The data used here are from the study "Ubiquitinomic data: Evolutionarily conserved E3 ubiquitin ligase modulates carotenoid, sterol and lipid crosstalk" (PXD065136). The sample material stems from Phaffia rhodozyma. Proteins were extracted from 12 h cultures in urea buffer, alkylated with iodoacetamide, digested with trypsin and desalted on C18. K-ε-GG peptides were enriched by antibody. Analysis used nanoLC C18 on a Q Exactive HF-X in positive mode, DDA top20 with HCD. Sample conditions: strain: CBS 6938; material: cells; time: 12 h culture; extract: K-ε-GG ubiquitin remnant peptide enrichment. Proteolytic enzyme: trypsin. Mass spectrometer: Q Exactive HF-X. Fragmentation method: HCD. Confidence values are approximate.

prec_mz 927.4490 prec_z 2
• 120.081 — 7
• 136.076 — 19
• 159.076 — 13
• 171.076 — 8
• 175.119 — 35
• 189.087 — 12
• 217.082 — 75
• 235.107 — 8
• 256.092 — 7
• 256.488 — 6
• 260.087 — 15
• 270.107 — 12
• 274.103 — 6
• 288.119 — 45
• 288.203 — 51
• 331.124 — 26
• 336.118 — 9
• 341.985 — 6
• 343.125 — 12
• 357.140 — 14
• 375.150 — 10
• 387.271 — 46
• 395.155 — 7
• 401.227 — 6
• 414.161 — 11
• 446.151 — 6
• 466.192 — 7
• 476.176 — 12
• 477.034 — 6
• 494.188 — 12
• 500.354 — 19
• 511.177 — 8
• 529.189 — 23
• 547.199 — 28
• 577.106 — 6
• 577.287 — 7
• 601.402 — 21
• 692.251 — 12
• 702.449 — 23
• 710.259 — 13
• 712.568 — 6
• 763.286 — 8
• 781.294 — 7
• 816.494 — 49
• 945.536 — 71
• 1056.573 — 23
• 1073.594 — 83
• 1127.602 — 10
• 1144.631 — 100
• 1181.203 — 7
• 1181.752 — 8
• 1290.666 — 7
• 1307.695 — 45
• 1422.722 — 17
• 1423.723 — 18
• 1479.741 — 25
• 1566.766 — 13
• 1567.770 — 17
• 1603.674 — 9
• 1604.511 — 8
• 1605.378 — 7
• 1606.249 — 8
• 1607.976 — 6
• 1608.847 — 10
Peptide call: TDASGDYAQENTTLVLR [99%]
Modifications: none
Formula: C77H124N22O31
Theoretical neutral mass: 1852.8803 Da
Share of listed intensity explained: 85%
Bonds covered: 15 of 16
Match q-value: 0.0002
Protein: Uncharacterized conserved protein (A0A0F7SPU2)
Protein positions: 112-128
Precursor neutral mass: 1852.883 Da
Order taken from the database: T1-D2
Assigned peaks: 1144.631 (y10+), 1073.594 (y9+), 217.082 (b2+), 945.536 (y8+), 288.203 (y2+), 816.494 (y7+), 387.271 (y3+), 288.119 (b3+), 1307.695 (y11+), 175.119 (y1+), 547.199 (b6+), 331.124 (DASG internal), 1479.741 (y13+), 529.189 (b6-H2O+), 1056.573 (y9-NH3+), 702.449 (y6+), 601.402 (y5+), 500.354 (y4+), 136.076 (imm. Y), 1423.723 (y12+ iso1), 1422.722 (y12+), 1567.770 (y14+ iso1), 260.087 (SGD internal), 357.140 (b4-H2O+), 159.076 (AS internal), 710.259 (b7+), 1566.766 (y14+), 270.107 (b3-H2O+), 692.251 (b7-H2O+), 189.087 (a2+), 414.161 (b5-H2O+), 1127.602 (y10-NH3+), 375.150 (b4+), 336.118 (GDY internal), 763.286 (b8-H2O+), 235.107 (YA internal), 256.092 (DAS-H2O internal), 1290.666 (y11-NH3+), 781.294 (b8+), 274.103 (DAS internal)